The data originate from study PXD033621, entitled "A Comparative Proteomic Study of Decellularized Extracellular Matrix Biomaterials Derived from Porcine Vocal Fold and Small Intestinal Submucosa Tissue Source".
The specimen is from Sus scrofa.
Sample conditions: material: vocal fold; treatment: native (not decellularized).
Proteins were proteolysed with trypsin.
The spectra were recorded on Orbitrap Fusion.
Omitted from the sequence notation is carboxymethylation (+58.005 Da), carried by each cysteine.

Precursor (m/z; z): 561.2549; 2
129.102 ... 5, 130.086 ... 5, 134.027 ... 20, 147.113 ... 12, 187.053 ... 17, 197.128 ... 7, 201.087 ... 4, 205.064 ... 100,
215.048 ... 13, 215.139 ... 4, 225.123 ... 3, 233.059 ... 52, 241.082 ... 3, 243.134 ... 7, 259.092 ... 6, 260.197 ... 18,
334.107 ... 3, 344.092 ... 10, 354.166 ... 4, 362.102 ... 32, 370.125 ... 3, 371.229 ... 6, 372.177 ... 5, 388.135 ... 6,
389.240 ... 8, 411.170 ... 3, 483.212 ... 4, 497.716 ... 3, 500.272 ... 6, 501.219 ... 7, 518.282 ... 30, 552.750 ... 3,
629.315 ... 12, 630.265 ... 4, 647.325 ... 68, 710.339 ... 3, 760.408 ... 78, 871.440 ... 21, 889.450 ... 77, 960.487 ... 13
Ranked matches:
1. CAELEEELK (0.99)
Modified residues: only the fixed ones
Molecular formula: C46H76N10O20S
Theoretical neutral mass: 1120.4958 Da
Explained intensity: 93%
Stretches of unproven order: none
Matched peaks:
  129.102 y1-H2O
  130.086 y1-NH3
  134.027 a1
  147.113 y1
  201.087 int. AE
  205.064 a2
  215.048 b2-H2O
  215.139 int. EL-CO
  225.123 int. EL-H2O
  233.059 b2
  241.082 int. EE-H2O
  243.134 int. EL
  259.092 int. EE
  260.197 y2
  334.107 a3
  344.092 b3-H2O
  354.166 int. ELE-H2O
  362.102 b3
  370.125 int. EEE-H2O
  371.229 y3-H2O
  372.177 int. ELE
  388.135 int. EEE
  389.240 y3
  500.272 y4-H2O
  501.219 int. ELEE
  518.282 y4
  629.315 y5-H2O
  647.325 y5
  760.408 y6
  871.440 y7-H2O
  889.450 y7
  960.487 y8